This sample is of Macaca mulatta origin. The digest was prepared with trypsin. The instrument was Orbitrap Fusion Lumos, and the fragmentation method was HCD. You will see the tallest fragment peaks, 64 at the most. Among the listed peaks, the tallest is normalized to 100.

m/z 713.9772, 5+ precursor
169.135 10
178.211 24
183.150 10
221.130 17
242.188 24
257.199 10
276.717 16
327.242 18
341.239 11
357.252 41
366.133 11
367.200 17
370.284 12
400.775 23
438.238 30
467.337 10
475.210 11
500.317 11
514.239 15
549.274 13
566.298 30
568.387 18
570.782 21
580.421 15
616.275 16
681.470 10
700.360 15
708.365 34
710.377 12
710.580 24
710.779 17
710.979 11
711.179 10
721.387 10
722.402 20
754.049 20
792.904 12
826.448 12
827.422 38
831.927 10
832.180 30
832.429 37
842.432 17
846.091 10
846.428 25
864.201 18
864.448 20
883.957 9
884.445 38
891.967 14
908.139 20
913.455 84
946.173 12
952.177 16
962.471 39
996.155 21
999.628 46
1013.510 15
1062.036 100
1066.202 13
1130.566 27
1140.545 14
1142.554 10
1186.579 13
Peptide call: LKKPITFSDYIHPVC(cam)LPDRETAASLFQAGYK (prob. 0.99)
Modifications: carbamidomethylation on C15
Theoretical neutral mass: 3564.8439 Da
Neutral mass: 3564.850 Da
Matched peaks: 242.19 -> b2, 257.20 -> int KK, 341.24 -> b6++, 366.13 -> int SDY, 367.20 -> y3, 370.28 -> b3, 438.24 -> y4, 467.34 -> b4, 549.27 -> y5-NH3, 566.30 -> y5, 580.42 -> b5, 681.47 -> b6, 708.37 -> y19+++, 710.38 -> prec-H2O^5, 710.58 -> prec-NH3^5, 710.78 -> prec-NH3^5 isotope, 710.98 -> prec-NH3^5 2nd isotope, 711.18 -> prec-NH3^5 3rd isotope, 721.39 -> y13++, 722.40 -> b12++, 754.05 -> y20+++, 826.45 -> y7, 827.42 -> y15++, 846.09 -> y22+++, 846.43 -> y22+++ isotope, 883.96 -> y16++, 884.45 -> y23+++, 891.97 -> b15-NH3++, 913.46 -> y24+++, 962.47 -> y25+++, 996.16 -> y26+++, 1013.51 -> y18++, 1062.04 -> y19++, 1066.20 -> y28+++, 1130.57 -> y20++